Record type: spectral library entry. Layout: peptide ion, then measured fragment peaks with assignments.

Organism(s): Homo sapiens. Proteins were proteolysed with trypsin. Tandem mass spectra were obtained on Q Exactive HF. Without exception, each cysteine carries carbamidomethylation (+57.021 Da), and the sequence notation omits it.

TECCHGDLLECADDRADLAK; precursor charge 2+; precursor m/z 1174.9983
204.09 144
331.23 348 y3
660.22 280 a5
673.40 624 y6
688.22 477 b5
689.21 129
745.24 240 b6
788.42 999 y7
860.26 852 b7
899.91 152 y16++
903.44 128 y8
945.35 142 a8
973.34 500 b8
1009.89 311 b17++
1059.95 216 y18++
1066.41 145 b18++
1066.93 193
1086.43 466 b9
1101.94 305 b19++
1102.93 171
1110.95 223
1134.52 435 y10
1135.51 287
1157.50 117
1166.00 386 precursor-H2O++
1166.49 659 precursor-NH3++
1215.46 424 b10
1216.48 249
1263.56 425 y11
1376.64 399 y12
1489.73 497 y13
1561.58 434 b13
1562.56 322
1604.76 181 y14
1605.74 124
1661.77 598 y15
1676.58 271 b14
1762.80 126
1763.79 149
2018.74 180 b17
How sure: 0.99